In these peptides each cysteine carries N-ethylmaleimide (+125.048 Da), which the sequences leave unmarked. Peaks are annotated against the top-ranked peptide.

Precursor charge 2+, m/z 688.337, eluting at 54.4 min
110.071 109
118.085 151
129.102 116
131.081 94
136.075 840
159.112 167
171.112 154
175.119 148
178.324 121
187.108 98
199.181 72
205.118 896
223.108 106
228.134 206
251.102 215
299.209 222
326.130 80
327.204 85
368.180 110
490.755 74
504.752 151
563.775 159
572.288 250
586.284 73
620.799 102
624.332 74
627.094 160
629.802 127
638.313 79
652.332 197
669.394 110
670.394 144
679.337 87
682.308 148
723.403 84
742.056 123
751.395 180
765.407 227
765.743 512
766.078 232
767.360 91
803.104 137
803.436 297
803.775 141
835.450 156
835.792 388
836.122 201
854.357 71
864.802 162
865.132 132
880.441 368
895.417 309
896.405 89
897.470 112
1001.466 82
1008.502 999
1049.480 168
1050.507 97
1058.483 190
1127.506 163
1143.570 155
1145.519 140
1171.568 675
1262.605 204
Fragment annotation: 118.085 (y1 +V), 205.118 (y2 +S), 368.180 (y3 +Y), 1049.480 (y9), 1262.605 (y12 +GGV), 171.112 (b2 +IG), 228.134 (b3 +G), 327.204 (b4 +V), 652.332 (b7 +GMH), 751.395 (b8 +V), 880.441 (b9 +E), 1008.502 (b10 +Q), 504.752 (b10^2), 1171.568 (b11 +Y), 586.284 (b11^2), 629.802 (b12^2 +S), 187.108 (y2-H2O), 620.799 (b12-H2O^2), 299.209 (a4), 624.332 (a7), 723.403 (a8), 1143.570 (a11), 679.337 (parent-H2O^2), 223.108 (internal YS-CO), 251.102 (internal YS), 326.130 (internal GMH), 110.071 (imm. H), 136.075 (imm. Y)
Potential peptides:
1. IGGVGMHVEQYSV (0.99)
Modified residues: none; Molecular formula: C60H94N16O19S; Calculated mass: 1374.6602 Da; Share of listed intensity explained: 54%; Bond coverage: 10 of 12; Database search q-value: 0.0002; Precursor neutral mass: 1374.659 Da

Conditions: Species listed for the study: Yarrowia lipolytica and Rhodotorula toruloides. Digestion: trypsin. Method used for fragmentation: HCD.